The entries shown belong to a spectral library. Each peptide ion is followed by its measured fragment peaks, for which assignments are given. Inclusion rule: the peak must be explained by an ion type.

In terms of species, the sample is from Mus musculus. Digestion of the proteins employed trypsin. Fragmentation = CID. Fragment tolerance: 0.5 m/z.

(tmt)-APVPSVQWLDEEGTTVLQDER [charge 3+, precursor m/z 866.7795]
304.18 4 y(2)
419.12 7 y(3)
420.12 1 y(3) isotope
497.24 15 b(3)
498.23 4 b(3) isotope
547.13 15 y(4)
660.17 33 y(5)
661.20 10 y(5) isotope
759.15 8 y(6)
760.23 4 y(6) isotope
780.25 5 b(6)
781.30 2 b(6) isotope
819.52 2 b(13)(2+)
860.15 4 y(7)
861.05 2 y(7) isotope
908.25 4 b(7)
909.41 2 b(7) isotope
961.29 100 y(8)
970.05 3 b(16)(2+)
1000.27 2 y(9)-H2O
1026.77 24 b(17)(2+)
1207.43 2 b(9)
1208.37 2 b(9) isotope
1212.60 2 b(20)(2+)
Match confidence: confident, 99%

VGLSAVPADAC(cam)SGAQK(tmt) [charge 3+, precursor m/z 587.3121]
376.19 8 y(1)
377.21 1 y(1) isotope
428.18 2 b(5)
475.74 3 y(7)(2+)
504.22 9 y(2)
505.20 1 y(2) isotope
509.21 4 b(6)-H2O
527.18 40 b(6)
528.19 6 b(6) isotope
533.15 2 y(8)(2+)
617.26 100 y(10)(2+)
628.80 10 b(14)(2+)
666.74 4 y(11)(2+)
692.75 2 b(15)(2+)
Match confidence: confident, 99%

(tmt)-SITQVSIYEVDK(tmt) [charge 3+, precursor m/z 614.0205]
376.27 16 y(1)
377.23 3 y(1) isotope
441.82 10 y(5)(2+)
470.93 19 b(7)-H2O(2+)
473.25 3 y(2)-H2O
479.94 9 b(7)(2+)
491.29 44 y(2)
492.29 9 y(2) isotope
498.33 3 y(6)(2+)
541.98 2 y(7)(2+)
561.52 30 b(8)(2+)
590.33 18 y(3)
608.15 8 parent-H2O(3+)
626.05 33 b(9)(2+)
675.63 100 b(10)(2+)
719.61 9 y(4)
733.02 8 b(11)(2+)
758.41 5 b(5)
845.53 4 b(6)
882.33 6 y(5)
883.32 3 y(5) isotope
958.46 10 b(7)
959.47 5 b(7) isotope
Match confidence: confident, 99%

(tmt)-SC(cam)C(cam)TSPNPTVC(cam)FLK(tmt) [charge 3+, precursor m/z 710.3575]
376.23 49 y(1)
377.08 6 y(1) isotope
398.67 9 y(4)(2+)
448.16 2 y(5)(2+)
489.22 28 y(2)
490.13 5 y(2) isotope
518.71 3 b(7)(2+)
547.30 28 y(7)(2+)
608.81 15 b(9)-H2O(2+)
617.85 14 b(9)(2+)
636.22 17 y(3)
652.85 34 y(9)(2+)
658.21 100 b(10)-H2O(2+)
667.25 21 b(10)(2+)
704.21 23 parent-H2O(3+)
747.33 26 b(11)(2+) or y(11)(2+)
796.25 44 y(4)
797.31 14 y(4) isotope
807.07 2 b(5)-H2O
820.80 35 b(12)(2+)
825.09 19 b(5)
826.04 4 b(5) isotope
877.35 54 b(13)(2+) or y(5)-H2O
895.30 6 y(5)
1036.20 16 b(7)
1037.27 4 b(7) isotope
1093.39 3 y(7)
Match confidence: confident, 99%